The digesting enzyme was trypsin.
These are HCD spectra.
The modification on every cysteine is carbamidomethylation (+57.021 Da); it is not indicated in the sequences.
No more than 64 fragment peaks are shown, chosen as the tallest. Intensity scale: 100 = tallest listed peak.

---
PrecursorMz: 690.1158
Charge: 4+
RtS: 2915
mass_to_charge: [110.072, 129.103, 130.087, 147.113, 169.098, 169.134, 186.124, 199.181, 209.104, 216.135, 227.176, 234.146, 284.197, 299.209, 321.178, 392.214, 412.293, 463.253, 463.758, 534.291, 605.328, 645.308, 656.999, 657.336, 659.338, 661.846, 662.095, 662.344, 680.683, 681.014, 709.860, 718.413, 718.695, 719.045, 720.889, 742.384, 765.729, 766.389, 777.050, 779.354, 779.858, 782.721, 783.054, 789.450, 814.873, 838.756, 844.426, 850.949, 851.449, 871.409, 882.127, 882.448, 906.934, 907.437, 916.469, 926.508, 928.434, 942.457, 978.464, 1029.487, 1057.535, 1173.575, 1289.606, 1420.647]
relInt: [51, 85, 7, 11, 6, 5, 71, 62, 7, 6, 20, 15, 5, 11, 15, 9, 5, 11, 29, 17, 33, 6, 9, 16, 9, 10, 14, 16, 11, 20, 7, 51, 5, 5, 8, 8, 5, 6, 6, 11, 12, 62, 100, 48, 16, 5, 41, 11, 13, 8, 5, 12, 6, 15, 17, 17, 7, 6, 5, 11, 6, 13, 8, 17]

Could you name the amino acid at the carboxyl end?
That is lysine (K).

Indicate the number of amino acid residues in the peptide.
Peptide length = 25 residues.

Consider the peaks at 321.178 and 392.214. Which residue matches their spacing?
The residue matching the gap of 71.036 is alanine (A), residue mass 71.037.

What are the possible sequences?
{"ILGKPVMERWETPYMHALAAAASSK": "99%"}

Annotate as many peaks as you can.
y21+++ 13C = 783.054; y1-H2O = 129.103; int. GK = 186.124; a2 = 199.181; y21+++ = 782.721; H immonium = 110.072; y8 = 718.413; y9 = 789.450; y23+++ = 844.426; y7 = 605.328; y10++ = 463.758; b17+++ 13C = 681.014; b2 = 227.176; y6 = 534.291; y10 = 926.508; b15++ = 916.469; b16+++ 13C = 657.336; y2 = 234.146; y3 = 321.178; y21++ = 1173.575; b14++ 13C = 851.449; y5 = 463.253; b14++ = 850.949; int. LGK = 299.209; b17+++ = 680.683; y1 = 147.113; b11-NH3++ = 661.846; y4 = 392.214; b16+++ = 656.999; y13++ = 659.338; b12++ = 720.889; y14++ = 709.860; int. HA = 209.104; y1-NH3 = 130.087; y2-H2O = 216.135; b3 = 284.197; b4 = 412.293; y24+++ = 882.127; b20+++ = 765.729